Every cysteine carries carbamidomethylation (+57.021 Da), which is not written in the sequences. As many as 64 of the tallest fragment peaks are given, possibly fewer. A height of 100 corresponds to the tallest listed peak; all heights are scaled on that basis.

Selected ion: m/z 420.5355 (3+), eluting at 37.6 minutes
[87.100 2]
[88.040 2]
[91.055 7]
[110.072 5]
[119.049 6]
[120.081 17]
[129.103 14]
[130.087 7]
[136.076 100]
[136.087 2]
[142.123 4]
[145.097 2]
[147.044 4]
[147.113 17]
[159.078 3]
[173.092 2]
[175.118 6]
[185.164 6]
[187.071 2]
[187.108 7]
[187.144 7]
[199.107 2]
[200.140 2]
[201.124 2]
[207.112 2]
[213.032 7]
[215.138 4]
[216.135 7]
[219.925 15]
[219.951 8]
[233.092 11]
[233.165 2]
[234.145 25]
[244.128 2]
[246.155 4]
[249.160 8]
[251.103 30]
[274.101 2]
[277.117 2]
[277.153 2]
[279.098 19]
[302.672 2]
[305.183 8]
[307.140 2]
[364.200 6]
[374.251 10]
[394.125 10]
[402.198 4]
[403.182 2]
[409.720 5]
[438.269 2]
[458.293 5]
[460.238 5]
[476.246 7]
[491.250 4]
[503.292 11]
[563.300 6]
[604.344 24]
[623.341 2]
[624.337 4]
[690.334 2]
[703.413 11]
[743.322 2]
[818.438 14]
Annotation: [(88.040, "D immonium"), (129.103, "y(1)-H2O"), (130.087, "y(1)-NH3"), (136.076, "Y immonium"), (147.113, "y(1)"), (201.124, "internal VT"), (251.103, "a(2)"), (279.098, "b(2)"), (302.672, "y(5)++"), (374.251, "y(3)"), (394.125, "internal DYD"), (409.720, "y(7)++"), (491.250, "y(8)++"), (503.292, "y(4)"), (604.344, "y(5)"), (703.413, "y(6)"), (818.438, "y(7)")]
Possible peptides:
1. YDYDVTEARK (confidence 99%)
Calculated mass: 1258.5830 Da | Error: +1.3 ppm | Matched intensity: 53% | Cleavages seen: 7 of 9 | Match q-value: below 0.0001 | Protein's organism: Drosophila melanogaster | Measured neutral mass: 1258.585 Da | Residues the ladder does not order: Y1-D2, A8-R9

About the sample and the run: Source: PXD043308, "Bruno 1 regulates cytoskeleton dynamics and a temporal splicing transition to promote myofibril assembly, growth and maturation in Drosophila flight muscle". Organism(s): Drosophila melanogaster. Proteins were subjected to digestion with trypsin. The instrument in this experiment was Q Exactive HF; ions were fragmented by HCD.